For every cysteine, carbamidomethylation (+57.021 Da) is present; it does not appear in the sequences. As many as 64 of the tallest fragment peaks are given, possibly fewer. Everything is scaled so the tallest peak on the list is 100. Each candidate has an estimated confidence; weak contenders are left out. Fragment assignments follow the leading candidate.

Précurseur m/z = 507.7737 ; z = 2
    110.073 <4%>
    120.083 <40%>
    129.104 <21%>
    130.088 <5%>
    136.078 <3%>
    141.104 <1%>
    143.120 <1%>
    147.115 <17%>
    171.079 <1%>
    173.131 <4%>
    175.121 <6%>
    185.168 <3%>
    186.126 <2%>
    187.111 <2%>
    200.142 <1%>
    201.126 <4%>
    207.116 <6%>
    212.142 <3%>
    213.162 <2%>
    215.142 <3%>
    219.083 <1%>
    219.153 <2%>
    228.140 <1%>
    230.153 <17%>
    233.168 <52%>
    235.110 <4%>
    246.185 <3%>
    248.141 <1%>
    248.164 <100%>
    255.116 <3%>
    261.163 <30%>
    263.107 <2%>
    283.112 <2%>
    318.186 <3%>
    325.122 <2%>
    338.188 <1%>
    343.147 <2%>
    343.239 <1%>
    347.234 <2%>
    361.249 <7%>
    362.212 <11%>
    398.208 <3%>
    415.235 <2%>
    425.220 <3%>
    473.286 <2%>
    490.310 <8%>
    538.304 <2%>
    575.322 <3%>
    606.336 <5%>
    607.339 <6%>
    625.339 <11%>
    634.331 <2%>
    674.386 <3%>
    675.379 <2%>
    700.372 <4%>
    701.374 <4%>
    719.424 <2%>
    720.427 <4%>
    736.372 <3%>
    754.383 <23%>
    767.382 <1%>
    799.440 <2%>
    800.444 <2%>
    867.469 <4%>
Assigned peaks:
175.121  y1+ +R
338.188  y2+ +Y
425.220  y3+ +S
538.304  y4+ +L
625.339  y5+ +S
754.383  y6+ +E
867.469  y7+ +L
261.163  b2+ +FL
736.372  y6-H2O+
233.168  a2+
362.212  a3+
120.083  immonium F
136.078  immonium Y
First choice: FLESLSYR (prob. 99%)
Monoisotopic mass: 1013.5182 Da; Precursor mass error: +14.4 ppm; Observed mass: 1013.533 Da
Likely interfering peptide: KTANIGDVIVCTVK (3+, m/z 506.62): y1+ 147.115, b2+ 230.153, y2+ 246.185, y3+ 347.234, b4+ 415.235, y5+ 606.336, b7+ 700.372, y6+ 719.424, b8+ 799.440

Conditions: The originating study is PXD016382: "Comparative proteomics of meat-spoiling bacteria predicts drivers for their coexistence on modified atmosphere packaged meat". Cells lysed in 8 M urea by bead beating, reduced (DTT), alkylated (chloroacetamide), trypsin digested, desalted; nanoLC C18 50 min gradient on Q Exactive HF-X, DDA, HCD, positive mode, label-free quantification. Sample details: material: bacterial cells; medium: meat simulation medium; time: exponential growth phase. Digestion protease: trypsin. MS/MS on Q Exactive HF-X, fragmentation by HCD.